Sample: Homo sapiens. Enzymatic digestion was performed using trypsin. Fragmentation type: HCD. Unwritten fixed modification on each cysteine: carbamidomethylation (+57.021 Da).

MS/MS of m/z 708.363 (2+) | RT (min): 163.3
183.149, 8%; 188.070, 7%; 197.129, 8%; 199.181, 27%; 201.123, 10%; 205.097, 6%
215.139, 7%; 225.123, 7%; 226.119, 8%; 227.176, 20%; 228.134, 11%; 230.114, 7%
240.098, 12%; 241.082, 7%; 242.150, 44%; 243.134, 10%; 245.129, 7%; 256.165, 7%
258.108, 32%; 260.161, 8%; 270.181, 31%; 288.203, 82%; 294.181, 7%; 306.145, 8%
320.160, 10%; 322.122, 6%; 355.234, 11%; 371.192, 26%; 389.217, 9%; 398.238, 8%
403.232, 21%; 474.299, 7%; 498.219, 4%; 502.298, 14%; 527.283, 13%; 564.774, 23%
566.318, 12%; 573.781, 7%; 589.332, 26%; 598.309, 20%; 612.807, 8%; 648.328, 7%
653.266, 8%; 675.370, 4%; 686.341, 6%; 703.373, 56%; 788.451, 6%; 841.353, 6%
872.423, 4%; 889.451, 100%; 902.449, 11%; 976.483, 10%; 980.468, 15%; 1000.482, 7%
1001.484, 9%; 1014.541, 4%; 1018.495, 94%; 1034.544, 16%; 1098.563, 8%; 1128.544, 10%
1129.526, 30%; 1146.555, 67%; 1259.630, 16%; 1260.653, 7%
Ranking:
  [Carbamyl]-LIQEWNSVDLR (confidence 90%)
Modifications: carbamylation on the N-terminus
Chemical formula: C62H98N18O20
Calculated mass: 1414.7205 Da
Bond coverage: 9 of 10
Species: Homo sapiens
Fragment assignments: {"288.203": "y2", "403.232": "y3", "502.298": "y4", "589.332": "y5", "703.373": "y6", "889.451": "y7", "1018.495": "y8", "1146.555": "y9", "573.781": "y9++", "1259.630": "y10", "270.181": "b2", "398.238": "b3", "527.283": "b4", "686.341": "y6-NH3", "872.423": "y7-NH3", "1000.482": "y8-H2O", "1129.526": "y9-NH3", "564.774": "y9-H2O++", "230.114": "internal QE-CO", "240.098": "internal QE-H2O", "242.150": "internal IQ", "258.108": "internal QE", "371.192": "internal IQE"}